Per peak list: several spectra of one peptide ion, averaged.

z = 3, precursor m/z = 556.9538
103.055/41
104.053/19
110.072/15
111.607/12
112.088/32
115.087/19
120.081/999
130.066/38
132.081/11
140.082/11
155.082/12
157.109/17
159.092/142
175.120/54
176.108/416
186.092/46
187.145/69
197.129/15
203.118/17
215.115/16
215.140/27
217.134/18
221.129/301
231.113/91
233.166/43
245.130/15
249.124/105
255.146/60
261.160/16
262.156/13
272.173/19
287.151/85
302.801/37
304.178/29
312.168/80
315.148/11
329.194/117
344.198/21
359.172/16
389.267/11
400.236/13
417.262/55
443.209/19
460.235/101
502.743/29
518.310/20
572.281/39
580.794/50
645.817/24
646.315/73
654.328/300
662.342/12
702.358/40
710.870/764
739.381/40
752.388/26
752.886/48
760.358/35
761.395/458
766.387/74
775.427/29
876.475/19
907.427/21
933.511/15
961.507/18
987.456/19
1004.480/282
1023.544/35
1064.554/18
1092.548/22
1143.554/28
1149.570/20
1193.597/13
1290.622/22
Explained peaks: F immonium = 120.081, y11++ = 710.870, y12++ = 761.395, a2+ = 221.129, y10++ = 654.328, y8+ = 1004.480, W immonium = 159.092, y3+ = 329.194, b2+ = 249.124, y4+ = 460.235, b2-H2O+ = 231.113, y3-NH3+ = 312.168, y5+ = 646.315, int TL-CO = 187.145, y2-NH3+ = 255.146, int LFR = 417.262, y1+ = 175.120, y9++ = 580.794, y12-NH3++ = 752.886, int LF-CO = 233.166, y11-NH3++ = 702.358, y9-NH3++ = 572.281, b8+ = 1023.544, y6+ = 760.358, R-NH3 immonium = 112.088, y8++ = 502.743, int FR = 304.178, y9-NH3+ = 1143.554, int TL = 215.140, y12-H2O++ = 752.388, y10-NH3++ = 645.817, y10-NH3+ = 1290.622, b3-H2O+ = 344.198, y7+ = 907.427, int TLFR = 518.310, y8-NH3+ = 987.456, M immonium = 104.053, y4-NH3+ = 443.209, y2+ = 272.173, int PF-CO = 217.134, y1-H2O+ = 157.109, int PFN = 359.172, int LF = 261.160, int TL-H2O = 197.129, int PF = 245.130, int GP = 155.082, y5-NH3++ = 315.148
Top candidate: FTLFRPFNWMGPR, probability 99%
Share of listed intensity explained: 82%; Bonds covered: 12 of 12

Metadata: Origin (species): Escherichia coli. Acquired with HCD fragmentation.